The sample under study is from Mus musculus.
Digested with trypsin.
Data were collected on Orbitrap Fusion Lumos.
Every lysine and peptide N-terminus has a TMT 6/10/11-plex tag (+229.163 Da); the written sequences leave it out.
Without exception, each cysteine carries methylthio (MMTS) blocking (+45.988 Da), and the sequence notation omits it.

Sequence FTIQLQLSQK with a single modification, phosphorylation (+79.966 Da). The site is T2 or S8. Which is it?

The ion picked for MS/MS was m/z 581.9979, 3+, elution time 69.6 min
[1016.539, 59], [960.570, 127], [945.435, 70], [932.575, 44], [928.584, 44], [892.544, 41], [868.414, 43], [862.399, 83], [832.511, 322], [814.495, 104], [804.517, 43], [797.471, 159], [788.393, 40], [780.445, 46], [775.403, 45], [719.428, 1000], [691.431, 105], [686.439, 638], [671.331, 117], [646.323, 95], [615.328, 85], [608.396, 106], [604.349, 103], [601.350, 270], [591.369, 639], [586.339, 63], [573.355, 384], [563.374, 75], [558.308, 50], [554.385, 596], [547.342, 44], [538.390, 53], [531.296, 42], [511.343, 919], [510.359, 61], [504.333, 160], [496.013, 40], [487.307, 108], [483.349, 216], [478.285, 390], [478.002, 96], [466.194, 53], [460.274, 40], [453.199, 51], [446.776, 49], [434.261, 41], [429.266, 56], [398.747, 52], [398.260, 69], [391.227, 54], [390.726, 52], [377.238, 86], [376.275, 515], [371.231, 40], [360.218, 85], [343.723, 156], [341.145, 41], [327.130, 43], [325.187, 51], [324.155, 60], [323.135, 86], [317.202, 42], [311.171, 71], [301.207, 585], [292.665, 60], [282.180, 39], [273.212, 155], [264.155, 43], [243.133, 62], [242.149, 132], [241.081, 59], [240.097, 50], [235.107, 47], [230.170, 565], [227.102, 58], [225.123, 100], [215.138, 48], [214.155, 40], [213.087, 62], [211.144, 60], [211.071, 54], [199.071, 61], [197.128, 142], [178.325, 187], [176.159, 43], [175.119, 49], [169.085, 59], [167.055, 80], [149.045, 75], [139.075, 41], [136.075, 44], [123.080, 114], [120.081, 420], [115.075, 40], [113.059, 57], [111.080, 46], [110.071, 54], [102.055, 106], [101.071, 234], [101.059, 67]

S8 is the site: FTIQLQLS(+79.97)QK. Localization to S8 is in line with b2 at 478.285, b4 at 719.428 and b6 at 960.570; localization to T2 is not.

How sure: confident
Fragment ions: imm Q = 101.071, imm F = 120.081, tag ion = 230.170, y4-H3PO4++ = 343.723, y1 = 376.275, b1 = 377.238, b2-H2O = 460.274, b2 = 478.285, y2-NH3 = 487.307, y2 = 504.333, a3 = 563.374, b3-H2O = 573.355, b3 = 591.369, y3 = 671.331, y4-H3PO4 = 686.439, a4 = 691.431, b4 = 719.428, a5 = 804.517, b5-H2O = 814.495, b5 = 832.511, a6 = 932.575, b6 = 960.570